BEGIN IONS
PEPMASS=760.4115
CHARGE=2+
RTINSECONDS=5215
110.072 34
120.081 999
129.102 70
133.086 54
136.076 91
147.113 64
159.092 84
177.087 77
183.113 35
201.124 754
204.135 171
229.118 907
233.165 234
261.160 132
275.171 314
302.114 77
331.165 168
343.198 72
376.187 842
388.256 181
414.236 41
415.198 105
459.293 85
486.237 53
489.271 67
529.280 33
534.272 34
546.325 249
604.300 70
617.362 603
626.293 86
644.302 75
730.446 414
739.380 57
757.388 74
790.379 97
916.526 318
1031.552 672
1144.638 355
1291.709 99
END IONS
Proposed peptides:
- DLFLDWIASAIAGK 99%
Error: +0.1 ppm | Bonds covered: 12 of 13 | Protein match: 2-Methylcitrate dehydratase (prpD2, Q0K3E6) | Stretches of unproven order: D1-L2
Annotation: 120.081 [imm(F)]; 129.102 [y(1)-H2O]; 147.113 [y(1)]; 159.092 [imm(W)]; 201.124 [a(2)]; 204.135 [y(2)]; 229.118 [b(2)]; 233.165 [LF-CO internal]; 261.160 [LF internal]; 275.171 [y(3)]; 302.114 [DW internal]; 343.198 [IASA internal]; 376.187 [b(3)]; 388.256 [y(4)]; 415.198 [LDW internal]; 459.293 [y(5)]; 486.237 [DWIA internal]; 489.271 [b(4)]; 546.325 [y(6)]; 604.300 [b(5)]; 617.362 [y(7)]; 730.446 [y(8)]; 790.379 [b(6)]; 916.526 [y(9)]; 1031.552 [y(10)]; 1144.638 [y(11)]; 1291.709 [y(12)]

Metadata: The biological material was derived from Cupriavidus necator H16. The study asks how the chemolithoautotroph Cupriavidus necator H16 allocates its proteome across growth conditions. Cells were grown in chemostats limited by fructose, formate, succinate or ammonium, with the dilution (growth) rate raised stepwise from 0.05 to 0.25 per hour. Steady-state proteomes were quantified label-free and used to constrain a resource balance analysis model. The sample: strain: H16 (DSM 428); genome: GCA_000009285.2; material: whole cells; setting: chemostat steady state; medium: minimal medium, ammonium limitation (fructose carbon source); dilution rate: 0.25 per hour. Enzymatic digestion was performed using trypsin. The measurements used Q Exactive HF as the mass spectrometer and HCD for fragmentation.